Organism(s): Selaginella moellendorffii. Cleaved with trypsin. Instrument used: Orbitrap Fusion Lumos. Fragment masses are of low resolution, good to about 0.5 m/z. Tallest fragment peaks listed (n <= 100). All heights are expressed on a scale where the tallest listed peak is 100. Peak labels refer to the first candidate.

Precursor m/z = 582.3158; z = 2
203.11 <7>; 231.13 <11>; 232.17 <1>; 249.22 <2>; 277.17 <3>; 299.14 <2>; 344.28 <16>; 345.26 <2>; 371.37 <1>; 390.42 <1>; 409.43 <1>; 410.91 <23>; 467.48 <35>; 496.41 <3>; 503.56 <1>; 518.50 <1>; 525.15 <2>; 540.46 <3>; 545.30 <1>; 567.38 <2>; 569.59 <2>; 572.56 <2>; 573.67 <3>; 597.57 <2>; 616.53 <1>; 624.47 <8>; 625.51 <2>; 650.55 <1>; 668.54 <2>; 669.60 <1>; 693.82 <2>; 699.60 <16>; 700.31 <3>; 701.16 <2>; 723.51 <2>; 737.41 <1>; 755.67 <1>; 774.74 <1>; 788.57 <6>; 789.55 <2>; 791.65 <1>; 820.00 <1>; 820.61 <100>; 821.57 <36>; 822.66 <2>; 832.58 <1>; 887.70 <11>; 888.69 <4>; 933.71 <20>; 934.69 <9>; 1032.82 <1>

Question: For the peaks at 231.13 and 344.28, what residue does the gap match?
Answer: Observed difference: 113.15. Matching residue: leucine or isoleucine (L/I). Residue mass: 113.08.

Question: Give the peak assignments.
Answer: 496.41 (y4) | 624.47 (y6 +GA) | 723.51 (y7 +V) | 820.61 (y8 +P) | 410.91 (y8++) | 933.71 (y9 +L) | 467.48 (y9++) | 231.13 (b2 +MV) | 344.28 (b3 +L) | 540.46 (b5 +PV) | 668.54 (b7 +GA) | 203.11 (a2) | 569.59 (a6) | 573.67 (parent-H2O++) | 625.51 (y6 iso1) | 669.60 (b7 iso1) | 821.57 (y8 iso1) | 934.69 (y9 iso1)

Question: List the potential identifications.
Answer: MVLPVGASSFR - very high, 99%

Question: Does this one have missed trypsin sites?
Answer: Missed cleavages: none.

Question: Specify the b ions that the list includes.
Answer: b2, b3, b5 and b7.

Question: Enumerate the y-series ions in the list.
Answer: y4, y6, y7, y8 and y9.